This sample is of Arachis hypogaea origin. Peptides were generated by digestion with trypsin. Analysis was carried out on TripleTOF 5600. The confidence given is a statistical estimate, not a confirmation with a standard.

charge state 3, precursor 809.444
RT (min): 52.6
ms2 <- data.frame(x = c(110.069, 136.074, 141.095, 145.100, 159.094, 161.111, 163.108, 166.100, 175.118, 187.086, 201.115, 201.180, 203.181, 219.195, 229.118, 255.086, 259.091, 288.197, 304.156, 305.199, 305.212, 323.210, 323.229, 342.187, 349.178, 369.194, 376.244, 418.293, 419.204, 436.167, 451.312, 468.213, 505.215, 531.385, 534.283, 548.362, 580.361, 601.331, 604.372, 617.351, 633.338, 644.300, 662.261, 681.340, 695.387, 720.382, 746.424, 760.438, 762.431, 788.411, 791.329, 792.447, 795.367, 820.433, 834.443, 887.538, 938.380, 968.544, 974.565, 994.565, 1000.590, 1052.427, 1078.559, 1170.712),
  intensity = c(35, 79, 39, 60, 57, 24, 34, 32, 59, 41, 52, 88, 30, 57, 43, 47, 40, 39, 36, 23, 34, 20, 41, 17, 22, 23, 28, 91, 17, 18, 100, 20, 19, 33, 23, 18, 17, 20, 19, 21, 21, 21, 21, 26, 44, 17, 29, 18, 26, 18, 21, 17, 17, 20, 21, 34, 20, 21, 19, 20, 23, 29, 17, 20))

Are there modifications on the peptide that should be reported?
Yes, this peptide has an iTRAQ 8-plex tag on the N-terminus and an iTRAQ 8-plex tag on K15.

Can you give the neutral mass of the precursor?
With 1.00728 as the proton mass, (m/z − 1.00728) × 3 = 2425.310 Da.

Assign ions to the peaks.
451.312 = y(1)+ | 418.293 = b(1)+ | 159.094 = W immonium | 695.387 = y(3)+ | 887.538 = b(5)+ | 305.212 = tag ion | 531.385 = b(2)+ | 1000.590 = b(6)+ | 834.443 = y(11)++ | 994.565 = y(5)+ | 580.361 = y(2)+

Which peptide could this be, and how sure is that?
(itraq8)-ILNNQLTSLMWIDEK(itraq8)
Probability: 99%

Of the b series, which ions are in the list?
b1, b2, b5 and b6.

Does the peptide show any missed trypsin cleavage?
No missed sites.